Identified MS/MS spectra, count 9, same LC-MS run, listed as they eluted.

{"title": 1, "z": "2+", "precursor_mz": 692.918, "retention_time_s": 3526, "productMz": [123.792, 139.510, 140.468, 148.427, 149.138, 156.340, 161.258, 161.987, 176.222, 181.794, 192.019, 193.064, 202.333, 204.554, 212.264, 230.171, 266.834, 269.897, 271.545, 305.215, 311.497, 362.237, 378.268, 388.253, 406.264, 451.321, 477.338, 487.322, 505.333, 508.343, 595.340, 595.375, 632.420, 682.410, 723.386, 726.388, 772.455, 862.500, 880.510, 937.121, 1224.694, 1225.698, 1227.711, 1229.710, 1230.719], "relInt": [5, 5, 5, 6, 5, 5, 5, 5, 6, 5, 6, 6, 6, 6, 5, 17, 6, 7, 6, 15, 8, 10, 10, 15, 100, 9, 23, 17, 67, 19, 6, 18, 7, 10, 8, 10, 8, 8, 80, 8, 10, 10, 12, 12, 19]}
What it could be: {"[TMTpro]-TVPTSSGK[TMTpro]": "99%"}
Molecular formula: C48[13C]14H107N11[15N]4O19 | Matched intensity: 60% | Taxon: Mus musculus
Ion assignments:
451.321,y1 +K[TMTpro]
508.343,y2 +G
595.375,y3 +S
682.410,y4 +S
880.510,y6 +PT
406.264,b1 +[TMTpro]-T
505.333,b2 +V
862.500,y6-H2O
487.322,b2-H2O
772.455,b5-H2O
378.268,a1
477.338,a2
305.215,whole tag

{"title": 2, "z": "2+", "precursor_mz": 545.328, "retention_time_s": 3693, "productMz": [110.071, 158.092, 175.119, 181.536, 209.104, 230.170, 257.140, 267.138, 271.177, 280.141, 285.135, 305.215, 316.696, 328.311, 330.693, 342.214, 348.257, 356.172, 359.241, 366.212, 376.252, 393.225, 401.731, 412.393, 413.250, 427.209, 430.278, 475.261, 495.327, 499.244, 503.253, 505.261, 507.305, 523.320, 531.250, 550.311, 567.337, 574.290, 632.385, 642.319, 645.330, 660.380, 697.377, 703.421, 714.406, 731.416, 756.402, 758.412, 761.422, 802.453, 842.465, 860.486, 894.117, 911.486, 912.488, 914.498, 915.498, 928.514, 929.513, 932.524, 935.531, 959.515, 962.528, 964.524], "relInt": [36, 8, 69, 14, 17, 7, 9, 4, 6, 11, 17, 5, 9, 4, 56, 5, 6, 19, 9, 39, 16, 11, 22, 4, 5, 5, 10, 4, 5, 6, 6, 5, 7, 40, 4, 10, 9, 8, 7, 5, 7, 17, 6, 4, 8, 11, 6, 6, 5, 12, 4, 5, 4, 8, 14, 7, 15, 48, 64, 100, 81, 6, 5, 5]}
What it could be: {"[TMTpro]-AFHAALR": "99%"}
Molecular formula: C44[13C]7H81N13[15N]2O11 | Matched intensity: 42% | Taxon: Mus musculus
Ion assignments:
175.119,y1 +R
359.241,y3 +AL
430.278,y4 +A
567.337,y5 +H
714.406,y6 +F
376.252,b1 +[TMTpro]-A
523.320,b2 +F
660.380,b3 +H
731.416,b4 +A
366.212,b4++
802.453,b5 +A
401.731,b5++
158.092,y1-NH3
271.177,y2-NH3
342.214,y3-NH3
413.250,y4-NH3
550.311,y5-NH3
697.377,y6-NH3
348.257,a1
495.327,a2
632.385,a3
703.421,a4
280.141,internal-HAA
356.172,internal-FHA
393.225,internal-HAAL
427.209,internal-FHAA
110.071,immonium H
305.215,whole tag

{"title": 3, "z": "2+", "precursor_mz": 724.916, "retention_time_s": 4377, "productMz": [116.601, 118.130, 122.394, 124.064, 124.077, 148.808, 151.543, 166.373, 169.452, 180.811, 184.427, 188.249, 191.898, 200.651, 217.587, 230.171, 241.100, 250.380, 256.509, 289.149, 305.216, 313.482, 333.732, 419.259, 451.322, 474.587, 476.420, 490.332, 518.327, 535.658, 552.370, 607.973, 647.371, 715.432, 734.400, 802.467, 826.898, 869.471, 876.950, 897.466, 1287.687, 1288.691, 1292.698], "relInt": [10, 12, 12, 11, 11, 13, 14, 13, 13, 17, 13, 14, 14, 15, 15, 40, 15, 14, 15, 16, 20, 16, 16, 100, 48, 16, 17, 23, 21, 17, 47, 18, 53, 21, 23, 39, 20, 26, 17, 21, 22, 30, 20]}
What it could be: {"[TMTpro]-NVESYTK[TMTpro]": "99%"}
Molecular formula: C52[13C]14H107N11[15N]4O20 | Matched intensity: 47% | Taxon: Mus musculus
Ion assignments:
451.322,y1 +K[TMTpro]
552.370,y2 +T
715.432,y3 +Y
802.467,y4 +S
419.259,b1 +[TMTpro]-N
518.327,b2 +V
647.371,b3 +E
734.400,b4 +S
897.466,b5 +Y
490.332,a2
869.471,a5
305.216,whole tag

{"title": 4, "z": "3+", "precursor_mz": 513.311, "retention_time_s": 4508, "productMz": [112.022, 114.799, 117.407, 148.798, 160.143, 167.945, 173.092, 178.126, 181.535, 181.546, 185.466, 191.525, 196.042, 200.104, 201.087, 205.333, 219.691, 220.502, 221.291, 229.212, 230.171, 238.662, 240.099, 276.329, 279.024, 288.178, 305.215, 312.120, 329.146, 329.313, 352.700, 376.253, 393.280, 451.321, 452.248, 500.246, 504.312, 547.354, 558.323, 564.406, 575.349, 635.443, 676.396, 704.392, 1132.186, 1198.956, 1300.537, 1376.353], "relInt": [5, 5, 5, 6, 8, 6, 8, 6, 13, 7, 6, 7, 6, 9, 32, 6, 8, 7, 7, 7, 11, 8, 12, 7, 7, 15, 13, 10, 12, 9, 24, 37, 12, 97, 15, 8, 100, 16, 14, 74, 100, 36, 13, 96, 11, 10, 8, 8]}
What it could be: {"[TMTpro]-AQAEQAALK[TMTpro]": "99%"}
Molecular formula: C55[13C]14H118N14[15N]4O20 | Matched intensity: 69% | Taxon: Mus musculus
Ion assignments:
451.321,y1 +K[TMTpro]
564.406,y2 +L
635.443,y3 +A
376.253,b1 +[TMTpro]-A
504.312,b2 +Q
575.349,b3 +A
704.392,b4 +E
558.323,b3-NH3
547.354,a3
676.396,a4
173.092,internal-AE-CO
200.104,internal-QA
201.087,internal-AE
329.146,internal-QAE
305.215,whole tag

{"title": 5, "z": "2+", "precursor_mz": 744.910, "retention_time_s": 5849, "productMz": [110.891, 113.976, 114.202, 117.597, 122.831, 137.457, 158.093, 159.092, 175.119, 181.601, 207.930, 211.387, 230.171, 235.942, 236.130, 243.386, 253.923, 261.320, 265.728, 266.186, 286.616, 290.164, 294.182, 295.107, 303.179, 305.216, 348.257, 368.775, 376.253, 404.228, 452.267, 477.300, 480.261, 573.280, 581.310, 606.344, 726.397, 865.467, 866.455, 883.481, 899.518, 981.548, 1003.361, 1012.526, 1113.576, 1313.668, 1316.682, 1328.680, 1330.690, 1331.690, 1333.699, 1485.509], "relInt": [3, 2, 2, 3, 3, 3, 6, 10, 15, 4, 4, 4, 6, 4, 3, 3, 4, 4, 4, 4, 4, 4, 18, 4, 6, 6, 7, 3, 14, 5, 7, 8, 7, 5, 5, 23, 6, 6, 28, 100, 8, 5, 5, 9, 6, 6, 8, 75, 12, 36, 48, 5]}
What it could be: {"[TMTpro]-ATEPPVWTGAR": "99%"}
Molecular formula: C61[13C]7H106N16[15N]2O19 | Matched intensity: 51% | Taxon: Mus musculus
Ion assignments:
175.119,y1 +R
303.179,y3 +GA
404.228,y4 +T
883.481,y8
1012.526,y9 +E
1113.576,y10 +T
376.253,b1 +[TMTpro]-A
477.300,b2 +T
606.344,b3 +E
899.518,b6 +PPV
158.093,y1-NH3
573.280,y5-NH3
865.467,y8-H2O
866.455,y8-NH3
348.257,a1
294.182,internal-PPV
480.261,internal-PPVW
581.310,internal-PPVWT
159.092,immonium W
305.216,whole tag

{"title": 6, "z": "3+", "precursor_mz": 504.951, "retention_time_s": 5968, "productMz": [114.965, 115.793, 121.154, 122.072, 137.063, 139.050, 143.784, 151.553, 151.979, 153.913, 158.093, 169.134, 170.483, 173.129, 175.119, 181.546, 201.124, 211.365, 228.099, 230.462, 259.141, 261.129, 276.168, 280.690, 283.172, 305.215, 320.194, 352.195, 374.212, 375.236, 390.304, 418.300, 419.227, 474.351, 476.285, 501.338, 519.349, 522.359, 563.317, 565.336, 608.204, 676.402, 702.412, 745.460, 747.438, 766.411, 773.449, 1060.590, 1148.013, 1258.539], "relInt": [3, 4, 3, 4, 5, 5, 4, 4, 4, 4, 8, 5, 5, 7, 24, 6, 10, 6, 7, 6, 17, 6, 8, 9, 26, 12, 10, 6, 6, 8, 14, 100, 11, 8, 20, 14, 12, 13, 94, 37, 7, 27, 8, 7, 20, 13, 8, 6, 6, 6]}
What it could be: {"[TMTpro]-LM[Oxidation]SNALSTVTR": "99%"}
Molecular formula: C57[13C]7H114N16[15N]2O21S | Matched intensity: 68% | Taxon: Mus musculus
Ion assignments:
175.119,y1 +R
276.168,y2 +T
375.236,y3 +V
476.285,y4 +T
563.317,y5 +S
676.402,y6 +L
747.438,y7 +A
418.300,b1 +[TMTpro]-L
565.336,b2 +M[Oxidation]
766.411,b4 +SN
158.093,y1-NH3
259.141,y2-NH3
501.338,b2-CH4SO
702.412,b4-CH4SO
773.449,b5-CH4SO
390.304,a1
173.129,internal-LS-CO
201.124,internal-LS
305.215,whole tag

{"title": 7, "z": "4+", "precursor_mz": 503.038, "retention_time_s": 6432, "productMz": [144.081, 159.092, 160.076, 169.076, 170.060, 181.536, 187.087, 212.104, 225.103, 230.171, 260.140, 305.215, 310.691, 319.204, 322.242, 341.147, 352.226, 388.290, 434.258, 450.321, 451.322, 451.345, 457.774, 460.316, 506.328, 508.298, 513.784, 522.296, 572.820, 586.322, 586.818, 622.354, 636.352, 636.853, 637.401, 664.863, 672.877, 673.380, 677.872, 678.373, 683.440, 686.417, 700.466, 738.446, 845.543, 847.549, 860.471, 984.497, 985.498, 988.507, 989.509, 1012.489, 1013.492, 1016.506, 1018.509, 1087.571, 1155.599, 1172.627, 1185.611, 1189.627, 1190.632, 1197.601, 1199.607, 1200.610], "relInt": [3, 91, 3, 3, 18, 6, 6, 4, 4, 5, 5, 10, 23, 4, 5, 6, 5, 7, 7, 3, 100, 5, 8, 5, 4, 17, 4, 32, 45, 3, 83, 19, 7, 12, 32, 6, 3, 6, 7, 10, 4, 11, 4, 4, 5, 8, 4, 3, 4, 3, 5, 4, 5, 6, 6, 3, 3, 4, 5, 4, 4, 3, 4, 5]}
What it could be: {"[TMTpro]-ELRPNEEVTWK[TMTpro]": "99%"}
Molecular formula: C78[13C]14H147N19[15N]4O26 | Matched intensity: 62% | Taxon: Mus musculus
Ion assignments:
451.322,y1 +K[TMTpro]
637.401,y2 +W
319.204,y2++
738.446,y3 +T
434.258,b1 +[TMTpro]-E
352.226,b3++ +LR
457.774,b5++ +PN
522.296,b6++ +E
1172.627,b7 +E
586.818,b7++
636.352,b8++ +V
310.691,y2-NH3++
686.417,b3-NH3
513.784,b6-NH3++
1155.599,b7-NH3
677.872,b9-H2O++
212.104,internal-PN
341.147,internal-PNE
159.092,immonium W
305.215,whole tag
678.373,b9-H2O++ isotope

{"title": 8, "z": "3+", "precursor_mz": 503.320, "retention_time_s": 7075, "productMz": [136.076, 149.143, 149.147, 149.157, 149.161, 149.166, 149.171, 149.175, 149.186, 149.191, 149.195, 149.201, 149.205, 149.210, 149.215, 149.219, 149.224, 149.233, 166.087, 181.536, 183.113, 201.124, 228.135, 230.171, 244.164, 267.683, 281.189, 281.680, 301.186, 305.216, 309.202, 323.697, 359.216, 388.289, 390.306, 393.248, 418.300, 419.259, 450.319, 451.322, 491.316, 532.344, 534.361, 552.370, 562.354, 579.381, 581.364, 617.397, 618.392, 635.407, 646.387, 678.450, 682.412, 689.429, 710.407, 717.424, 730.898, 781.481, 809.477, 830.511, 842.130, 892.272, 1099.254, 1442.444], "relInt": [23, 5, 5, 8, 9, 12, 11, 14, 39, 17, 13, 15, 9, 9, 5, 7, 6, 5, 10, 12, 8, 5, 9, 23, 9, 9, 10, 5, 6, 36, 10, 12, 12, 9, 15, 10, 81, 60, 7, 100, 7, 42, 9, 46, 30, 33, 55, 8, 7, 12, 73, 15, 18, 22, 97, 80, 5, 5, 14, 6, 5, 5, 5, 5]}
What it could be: {"[TMTpro]-NLNAIVQK[TMTpro]": "99%"}
Molecular formula: C55[13C]14H120N14[15N]4O18 | Matched intensity: 40% | Taxon: Mus musculus
Ion assignments:
451.322,y1 +K[TMTpro]
579.381,y2 +Q
678.450,y3 +V
419.259,b1 +[TMTpro]-N
532.344,b2 +L
646.387,b3 +N
717.424,b4 +A
830.511,b5 +I
562.354,y2-NH3
281.680,y2-NH3++
618.392,a3
689.429,a4
305.216,whole tag

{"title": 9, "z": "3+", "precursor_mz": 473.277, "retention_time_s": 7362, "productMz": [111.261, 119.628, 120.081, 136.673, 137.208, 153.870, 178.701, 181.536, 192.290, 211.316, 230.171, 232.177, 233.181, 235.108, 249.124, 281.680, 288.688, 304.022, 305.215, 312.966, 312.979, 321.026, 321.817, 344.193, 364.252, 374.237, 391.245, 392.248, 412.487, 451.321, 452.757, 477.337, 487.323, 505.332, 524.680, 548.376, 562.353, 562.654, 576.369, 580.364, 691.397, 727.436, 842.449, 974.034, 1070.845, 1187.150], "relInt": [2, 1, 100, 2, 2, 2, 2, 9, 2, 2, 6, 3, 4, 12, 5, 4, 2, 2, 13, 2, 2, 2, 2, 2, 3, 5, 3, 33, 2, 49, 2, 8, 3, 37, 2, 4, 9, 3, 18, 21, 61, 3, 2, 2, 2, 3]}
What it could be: {"[TMTpro]-SLADFEK[TMTpro]": "99%"}
Molecular formula: C52[13C]14H106N10[15N]4O19 | Matched intensity: 79% | Taxon: Mus musculus
Ion assignments:
451.321,y1 +K[TMTpro]
580.364,y2 +E
727.436,y3 +F
392.248,b1 +[TMTpro]-S
505.332,b2 +L
576.369,b3 +A
691.397,b4 +D
562.353,y2-H2O
281.680,y2-H2O++
487.323,b2-H2O
364.252,a1
477.337,a2
548.376,a3
120.081,immonium F
305.215,whole tag

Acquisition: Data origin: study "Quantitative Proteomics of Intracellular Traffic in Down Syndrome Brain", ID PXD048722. The sample material stems from Mus musculus. Cortex synaptic (Triton-insoluble) fraction; urea/thiourea extraction, barocycler trypsin digestion, TMTpro 16plex labelling, high-pH reversed-phase fractionation with concatenation; nanoLC C18 on Orbitrap Eclipse with FAIMS (CV -45/-60/-75), HCD MS2. Recorded for this sample: strain: Ts65Dn x B6C3F1 offspring; material: cerebral cortex synaptic fraction; extract: Triton-insoluble synaptic fraction. Digestion was done with trypsin.